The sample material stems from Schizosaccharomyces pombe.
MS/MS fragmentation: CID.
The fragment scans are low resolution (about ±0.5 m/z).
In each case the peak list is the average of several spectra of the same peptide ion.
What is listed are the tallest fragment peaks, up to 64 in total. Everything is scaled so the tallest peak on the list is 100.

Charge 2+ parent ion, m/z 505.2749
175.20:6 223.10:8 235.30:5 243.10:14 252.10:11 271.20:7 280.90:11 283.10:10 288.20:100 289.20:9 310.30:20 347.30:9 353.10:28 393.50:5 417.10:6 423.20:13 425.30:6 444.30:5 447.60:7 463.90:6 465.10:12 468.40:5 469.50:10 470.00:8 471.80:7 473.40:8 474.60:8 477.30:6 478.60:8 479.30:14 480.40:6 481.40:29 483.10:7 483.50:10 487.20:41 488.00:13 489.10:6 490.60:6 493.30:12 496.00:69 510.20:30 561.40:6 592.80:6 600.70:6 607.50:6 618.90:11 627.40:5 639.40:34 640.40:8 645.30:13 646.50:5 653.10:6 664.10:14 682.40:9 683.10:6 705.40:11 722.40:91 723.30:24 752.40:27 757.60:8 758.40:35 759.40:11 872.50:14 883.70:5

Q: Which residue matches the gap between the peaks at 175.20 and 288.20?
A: The observed gap, 113.00, agrees with the residue mass of leucine or isoleucine (L/I), 113.08.

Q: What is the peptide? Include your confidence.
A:
* HNLEIDLR: near certain, 99%

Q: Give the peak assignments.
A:
y1 +R: 175.20
y2 +L: 288.20
y5 +EID: 645.30
y6 +L: 758.40
y7 +N: 872.50
b2 +HN: 252.10
b6: 722.40
y2-NH3: 271.20
y5-H2O: 627.40
b4-NH3: 477.30
b6-NH3: 705.40
precursor-H2O++: 496.00
b6 iso1: 723.30
y6 iso1: 759.40

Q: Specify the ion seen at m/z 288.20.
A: Identity of m/z 288.20: y2 - the last 2 residues (LR), charge 1+.

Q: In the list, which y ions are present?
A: y1, y2, y5, y6 and y7.

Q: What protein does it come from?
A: Uncharacterized transcriptional regulatory protein C1327.01c (SPAC1327.01c, Q1MTM9), residues 840 to 847.

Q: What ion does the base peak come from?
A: For m/z 288.20, the assignment is y2: the last 2 residues (LR), charge 1+.